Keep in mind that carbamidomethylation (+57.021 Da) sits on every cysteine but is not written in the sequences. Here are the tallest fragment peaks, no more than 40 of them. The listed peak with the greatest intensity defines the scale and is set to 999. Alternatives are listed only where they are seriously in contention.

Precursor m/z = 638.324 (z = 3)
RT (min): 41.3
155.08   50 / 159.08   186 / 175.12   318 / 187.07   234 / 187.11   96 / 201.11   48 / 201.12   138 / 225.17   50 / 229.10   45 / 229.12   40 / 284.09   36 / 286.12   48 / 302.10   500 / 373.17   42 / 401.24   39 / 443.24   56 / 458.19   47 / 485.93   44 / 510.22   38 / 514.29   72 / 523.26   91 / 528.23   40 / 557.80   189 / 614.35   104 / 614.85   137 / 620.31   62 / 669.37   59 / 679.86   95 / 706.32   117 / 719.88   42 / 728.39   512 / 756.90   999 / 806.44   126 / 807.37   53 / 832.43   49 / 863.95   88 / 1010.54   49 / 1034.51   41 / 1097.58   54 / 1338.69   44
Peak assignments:
175.12	y1+ +R
401.24	y7++
514.29	y9++ +PE
557.80	y10++ +S
614.35	y11++ +I
679.86	y12++ +M
728.39	y13++ +P
756.90	y14++ +G
806.44	y15++ +V
863.95	y16++ +D
187.07	b2+ +DA
302.10	b3+ +D
458.19	b5+ +VG
1010.54	y9-NH3+
1097.58	y10-NH3+
719.88	y13-NH3++
284.09	b3-H2O+
159.08	a2+
155.08	int(GP)
201.11	int(PM-CO)
201.12	int(IS)
229.10	int(PM)
286.12	int(GPM)
614.85	y11++ M+1
Candidate: DADVGPMISPEAKARAER
ID confidence: 99%
Alternative assignments: none found
Formula: C79H133N25O28S
Monoisotopic mass: 1911.9473 Da
Cleavages seen: 10 of 17
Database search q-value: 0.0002
Protein's organism: Chlamydomonas reinhardtii
Residues the ladder does not order: D1-A2, P10-E11, A12-E17

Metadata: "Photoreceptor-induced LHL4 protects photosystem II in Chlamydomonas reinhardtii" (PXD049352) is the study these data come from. Taxon: Chlamydomonas reinhardtii. Proteolysis was carried out with trypsin. Tandem mass spectra were obtained on Orbitrap Exploris 480.